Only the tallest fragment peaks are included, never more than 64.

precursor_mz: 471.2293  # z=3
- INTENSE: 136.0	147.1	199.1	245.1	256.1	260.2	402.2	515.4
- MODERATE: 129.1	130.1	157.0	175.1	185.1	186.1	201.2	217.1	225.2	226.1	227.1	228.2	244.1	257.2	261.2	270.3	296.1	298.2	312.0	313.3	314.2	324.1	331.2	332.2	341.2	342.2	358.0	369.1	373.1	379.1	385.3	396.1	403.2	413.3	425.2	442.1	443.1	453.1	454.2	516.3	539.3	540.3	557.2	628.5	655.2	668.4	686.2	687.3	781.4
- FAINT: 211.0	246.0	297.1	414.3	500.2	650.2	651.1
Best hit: GSVS[Phospho]EDELIAAIK (medium, 70%); or GS[Phospho]VSEDELIAAIK (very low, 25%)
Protein match: Reticulon-1 (Rtn1, Q8K0T0); Residues: 349-361; Taxon: Mus musculus; Measured neutral mass: 1410.666 Da
Peak labels under the best match: [(129.1, "y1-18"), (147.1, "y1"), (226.1, "b3-18"), (244.1, "b3"), (260.2, "y2"), (331.2, "y3"), (385.3, "y4-17"), (402.2, "y4"), (403.2, "y4 isotope"), (515.4, "y5"), (516.3, "y5 isotope"), (557.2, "b6-98"), (628.5, "y6"), (655.2, "b6"), (686.2, "b7-98"), (687.3, "b7-98 isotope")]

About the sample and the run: The sample was prepared from Mus musculus. Note that the instrument was Orbitrap Fusion Lumos. MS2 resolution: low (0.5 m/z tolerance).